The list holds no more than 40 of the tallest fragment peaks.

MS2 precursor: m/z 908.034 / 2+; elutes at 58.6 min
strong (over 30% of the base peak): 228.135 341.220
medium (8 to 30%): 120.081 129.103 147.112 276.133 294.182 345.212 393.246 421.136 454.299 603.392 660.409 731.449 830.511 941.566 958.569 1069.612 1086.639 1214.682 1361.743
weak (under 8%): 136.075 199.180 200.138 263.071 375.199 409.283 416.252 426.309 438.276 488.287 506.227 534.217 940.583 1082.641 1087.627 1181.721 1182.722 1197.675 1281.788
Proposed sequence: LNLIFQQQVAGPIVFK
Certainty: 99%
Mods: none; Theoretical neutral mass: 1814.0454 Da; Bonds covered: 13 of 15; Order not fixed by the main ion series: L1-N2, P12-I13
Identified fragments: 120.08 Imm-F, 129.10 y1-H2O, 147.11 y1, 200.14 a2, 228.14 b2, 276.13 int. FQ, 294.18 y2, 341.22 b3, 393.25 y3, 426.31 a4, 454.30 b4, 488.29 int. NLIF, 603.39 y5, 660.41 y6, 731.45 y7, 830.51 y8, 958.57 y9, 1069.61 y10-NH3, 1086.64 y10, 1197.68 y11-NH3, 1214.68 y11, 1361.74 y12

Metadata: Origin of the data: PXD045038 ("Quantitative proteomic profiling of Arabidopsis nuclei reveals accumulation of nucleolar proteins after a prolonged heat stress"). The analysed material came from Arabidopsis thaliana. Recorded for this sample: strain: Col-0; material: seedling nuclei; time: 15-day-old seedlings; medium: MS medium with 1% sucrose; extract: nuclear protein extract. Protease for the digest: trypsin. Instrument | Q Exactive Plus.